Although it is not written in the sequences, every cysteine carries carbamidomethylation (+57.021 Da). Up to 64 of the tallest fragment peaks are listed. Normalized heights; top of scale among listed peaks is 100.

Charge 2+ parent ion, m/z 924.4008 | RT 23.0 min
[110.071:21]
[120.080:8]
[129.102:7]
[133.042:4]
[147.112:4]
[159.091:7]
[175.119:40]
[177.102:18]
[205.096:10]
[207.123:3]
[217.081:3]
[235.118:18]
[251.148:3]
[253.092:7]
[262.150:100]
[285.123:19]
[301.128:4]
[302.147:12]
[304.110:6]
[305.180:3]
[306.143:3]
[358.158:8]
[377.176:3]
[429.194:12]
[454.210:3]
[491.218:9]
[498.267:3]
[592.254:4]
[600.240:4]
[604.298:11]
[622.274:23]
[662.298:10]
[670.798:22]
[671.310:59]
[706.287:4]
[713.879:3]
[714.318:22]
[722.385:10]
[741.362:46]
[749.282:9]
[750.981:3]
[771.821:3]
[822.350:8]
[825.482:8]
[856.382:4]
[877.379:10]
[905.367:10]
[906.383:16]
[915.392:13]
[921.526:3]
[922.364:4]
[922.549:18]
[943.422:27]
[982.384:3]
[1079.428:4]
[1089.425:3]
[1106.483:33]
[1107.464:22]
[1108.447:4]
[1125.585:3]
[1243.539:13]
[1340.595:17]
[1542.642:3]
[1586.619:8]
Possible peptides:
1) GFTDSPHYSDHLNDSR (0.99)
Modified residues: none; Calculated monoisotopic mass: 1846.7871 Da; Precursor error: -0.0 ppm; Share of listed intensity explained: 67%; Backbone bonds with an ion: 14 of 15; Protein match: Transcription factor 12 (TCF12, Q99081); Precursor neutral mass: 1846.787 Da
Fragment annotation: 110.071 immonium H, 120.080 immonium F, 175.119 y1, 177.102 a2, 205.096 b2, 207.123 internal PH-CO, 217.081 internal TD, 235.118 internal PH, 251.148 internal HL, 253.092 internal DH, 262.150 y2, 301.128 internal HY, 304.110 internal TDS, 306.143 b3, 377.176 y3, 491.218 y4, 600.240 internal PHYSD, 604.298 y5, 622.274 y10^2+, 670.798 y11^2+, 714.318 y12^2+, 741.362 y6, 771.821 y13^2+, 822.350 y14^2+, 856.382 y7, 877.379 a8, 905.367 b8, 915.392 parent-H2O^2+, 943.422 y8, 1089.425 b10-H2O, 1106.483 y9, 1243.539 y10, 1340.595 y11, 1542.642 y13, 1586.619 b14

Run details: Taxon: Homo sapiens. Experimental condition: run type: fraction series; strain: MHCC97H; material: cells; health: hepatocellular carcinoma; method: Q Exactive, data-dependent LC-MS/MS. These are HCD spectra.